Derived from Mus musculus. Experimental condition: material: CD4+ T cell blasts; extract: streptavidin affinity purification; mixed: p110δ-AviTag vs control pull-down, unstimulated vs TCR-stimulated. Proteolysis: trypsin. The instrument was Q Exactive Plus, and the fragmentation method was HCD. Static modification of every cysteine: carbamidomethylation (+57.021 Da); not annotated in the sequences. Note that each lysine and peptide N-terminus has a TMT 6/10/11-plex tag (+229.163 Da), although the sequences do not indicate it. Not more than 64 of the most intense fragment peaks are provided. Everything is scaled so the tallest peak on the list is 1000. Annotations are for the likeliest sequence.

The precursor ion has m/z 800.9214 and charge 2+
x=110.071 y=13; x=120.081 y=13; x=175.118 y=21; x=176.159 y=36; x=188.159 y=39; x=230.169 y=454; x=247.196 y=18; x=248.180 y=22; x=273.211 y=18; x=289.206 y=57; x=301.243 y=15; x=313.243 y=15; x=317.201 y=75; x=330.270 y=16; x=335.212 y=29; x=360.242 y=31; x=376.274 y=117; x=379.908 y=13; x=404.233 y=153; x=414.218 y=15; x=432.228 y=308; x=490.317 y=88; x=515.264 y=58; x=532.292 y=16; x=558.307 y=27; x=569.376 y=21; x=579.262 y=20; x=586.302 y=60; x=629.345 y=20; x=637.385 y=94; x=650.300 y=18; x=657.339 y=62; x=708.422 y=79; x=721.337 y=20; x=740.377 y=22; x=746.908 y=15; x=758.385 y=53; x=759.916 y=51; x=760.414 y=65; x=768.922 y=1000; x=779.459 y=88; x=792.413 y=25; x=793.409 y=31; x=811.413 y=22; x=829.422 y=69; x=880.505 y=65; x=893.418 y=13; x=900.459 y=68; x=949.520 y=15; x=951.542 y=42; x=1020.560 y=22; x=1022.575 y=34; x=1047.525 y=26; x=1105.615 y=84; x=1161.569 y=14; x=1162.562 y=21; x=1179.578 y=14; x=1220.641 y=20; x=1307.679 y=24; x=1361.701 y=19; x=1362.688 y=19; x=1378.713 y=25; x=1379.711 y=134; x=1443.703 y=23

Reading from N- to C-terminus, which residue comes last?
Lysine (K)

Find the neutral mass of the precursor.
Neutral mass = 2 × (m/z − 1.00728) = 1599.828 Da.

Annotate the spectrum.
y1 +K at 376.27, y2 +N at 490.32, y3 +F at 637.39, y4 +A at 708.42, y5 +A at 779.46, y6 +T at 880.51, y7 +A at 951.54, y8 +A at 1022.58, b1 +S at 317.20, b2 +N[+0.9840] at 432.23, b3 +M[+15.9949] at 579.26, b4 +A at 650.30, b5 +A at 721.34, b7 +TA at 893.42, y9-CH4SO at 1105.62, y10-CH4SO at 1220.64, b2-H2O at 414.22, b3-CH4SO at 515.26, b4-CH4SO at 586.30, b5-CH4SO at 657.34, b6-CH4SO at 758.39, b7-CH4SO at 829.42, b8-CH4SO at 900.46, b9-CH4SO at 1047.53, b10-CH4SO at 1161.57, a1 at 289.21, a2 at 404.23, prec-CH4SO++ at 768.92, prec-NH3++ at 792.41, Imm-F at 120.08, cleaved tag at 230.17

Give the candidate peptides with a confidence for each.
{"SN[+0.9840]M[+15.9949]AATAAFNK": 0.99}